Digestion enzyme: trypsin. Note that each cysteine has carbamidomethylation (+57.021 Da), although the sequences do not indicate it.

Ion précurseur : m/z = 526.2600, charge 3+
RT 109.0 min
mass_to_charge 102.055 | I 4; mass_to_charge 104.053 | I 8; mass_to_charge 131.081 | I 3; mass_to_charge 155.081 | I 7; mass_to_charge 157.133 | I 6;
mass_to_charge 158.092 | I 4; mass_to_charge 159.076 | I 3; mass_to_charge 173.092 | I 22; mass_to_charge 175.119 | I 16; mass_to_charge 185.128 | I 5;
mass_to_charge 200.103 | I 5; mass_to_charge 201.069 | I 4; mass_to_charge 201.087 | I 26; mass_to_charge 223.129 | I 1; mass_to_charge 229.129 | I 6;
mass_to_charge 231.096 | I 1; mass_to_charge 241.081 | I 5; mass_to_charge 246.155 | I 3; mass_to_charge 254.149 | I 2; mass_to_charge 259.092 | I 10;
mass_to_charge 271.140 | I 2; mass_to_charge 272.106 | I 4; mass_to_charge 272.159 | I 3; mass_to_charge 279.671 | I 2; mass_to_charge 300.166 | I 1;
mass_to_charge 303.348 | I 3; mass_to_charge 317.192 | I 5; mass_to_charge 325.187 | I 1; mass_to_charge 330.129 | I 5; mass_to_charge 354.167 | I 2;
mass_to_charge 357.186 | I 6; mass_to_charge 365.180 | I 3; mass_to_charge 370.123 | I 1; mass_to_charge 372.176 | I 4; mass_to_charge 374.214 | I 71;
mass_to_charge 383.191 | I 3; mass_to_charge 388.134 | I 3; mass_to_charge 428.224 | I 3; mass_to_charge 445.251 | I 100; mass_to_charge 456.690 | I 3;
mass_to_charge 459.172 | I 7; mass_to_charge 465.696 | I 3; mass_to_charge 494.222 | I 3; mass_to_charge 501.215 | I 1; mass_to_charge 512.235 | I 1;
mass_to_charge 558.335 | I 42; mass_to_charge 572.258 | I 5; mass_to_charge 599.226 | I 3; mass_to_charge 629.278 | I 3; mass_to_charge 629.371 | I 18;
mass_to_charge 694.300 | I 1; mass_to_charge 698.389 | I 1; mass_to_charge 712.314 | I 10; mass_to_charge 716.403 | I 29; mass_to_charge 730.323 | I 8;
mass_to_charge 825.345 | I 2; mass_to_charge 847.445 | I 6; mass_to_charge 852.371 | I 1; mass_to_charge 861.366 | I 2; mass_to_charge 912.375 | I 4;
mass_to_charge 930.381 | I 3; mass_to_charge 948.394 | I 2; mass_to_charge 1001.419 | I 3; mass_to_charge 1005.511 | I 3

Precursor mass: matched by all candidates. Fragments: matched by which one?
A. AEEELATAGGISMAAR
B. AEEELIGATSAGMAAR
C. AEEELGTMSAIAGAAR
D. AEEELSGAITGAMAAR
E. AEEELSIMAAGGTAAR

Answer: C, AEEELGTMSAIAGAAR. How many b and y ions match? 8 for A, 8 for B, 20 for C, 8 for D and 8 for E.

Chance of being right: 0.99
Explained peaks:
ion	m/z
y5+	445.251
y4+	374.214
y6+	558.335
y8+	716.403
b2+	201.087
a2+	173.092
y7+	629.371
y1+	175.119
int. EE	259.092
b7-H2O+	712.314
Imm-M	104.053
b7+	730.323
b4+	459.172
int. AI-CO	157.133
y9+	847.445
y2-NH3+	229.129
y4-NH3+	357.186
b5+	572.258
y3+	317.192
int. AGA	200.103
int. EE-H2O	241.081
b3+	330.129
int. AI	185.128
y1-NH3+	158.092
Imm-E	102.055
int. EEL	372.176
y2+	246.155
b9-H2O+	930.381
y11+	1005.511
y5-NH3+	428.224
int. EEE	388.134
int. GT-CO	131.081
b10-H2O+	1001.419
int. LGT	272.159
int. GT	159.076
b6+	629.278
int. EEL-H2O	354.167
y6++	279.671
int. LGT-H2O	254.149
b8+	861.366
int. AGAA	271.140
b9+	948.394
y5++	223.129
int. EE-CO	231.096
y8-H2O+	698.389
y3-NH3+	300.166
int. EEEL	501.215
int. EEE-H2O	370.123